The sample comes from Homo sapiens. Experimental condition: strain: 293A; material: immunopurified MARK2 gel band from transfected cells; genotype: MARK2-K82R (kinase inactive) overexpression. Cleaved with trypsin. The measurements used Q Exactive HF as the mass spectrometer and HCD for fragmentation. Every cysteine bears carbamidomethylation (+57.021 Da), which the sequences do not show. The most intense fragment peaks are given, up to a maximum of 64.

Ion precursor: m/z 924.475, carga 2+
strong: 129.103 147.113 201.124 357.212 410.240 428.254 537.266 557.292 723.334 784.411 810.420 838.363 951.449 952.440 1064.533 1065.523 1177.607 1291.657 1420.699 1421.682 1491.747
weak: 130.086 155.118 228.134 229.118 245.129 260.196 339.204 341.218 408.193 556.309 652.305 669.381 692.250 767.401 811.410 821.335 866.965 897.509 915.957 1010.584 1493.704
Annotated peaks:
| m/z | ion |
|---|---|
| 147.11 | y1 +K |
| 260.20 | y2 +I |
| 537.27 | y4 +M[+31.9898]N |
| 652.31 | y5 +D |
| 723.33 | y6 +A |
| 838.36 | y7 +D |
| 951.45 | y8 +L |
| 1064.53 | y9 +L |
| 1177.61 | y10 +L |
| 1291.66 | y11 +N |
| 1420.70 | y12 +E |
| 1491.75 | y13 +A |
| 810.42 | y14++ +K |
| 866.97 | y15++ +L |
| 229.12 | b2 +DL |
| 357.21 | b3 +K |
| 428.25 | b4 +A |
| 557.29 | b5 +E |
| 784.41 | b7 +NL |
| 897.51 | b8 +L |
| 1010.58 | b9 +L |
| 129.10 | y1-H2O |
| 130.09 | y1-NH3 |
| 821.34 | y7-NH3 |
| 339.20 | b3-H2O |
| 410.24 | b4-H2O |
| 767.40 | b7-NH3 |
| 201.12 | a2 |
| 915.96 | prec-NH3++ |
| 228.13 | internal NL |
| 341.22 | internal NLL |
Top hit: DLKAENLLLDADM[+31.9898]NIK
Estimated probability: 85%
Alternative assignments: something unlisted - 15%
Modified residues: dioxidation on M13
Chemical formula: C78H134N20O29S
Share of listed intensity explained: 85%
Backbone bonds with an ion: 14 of 15
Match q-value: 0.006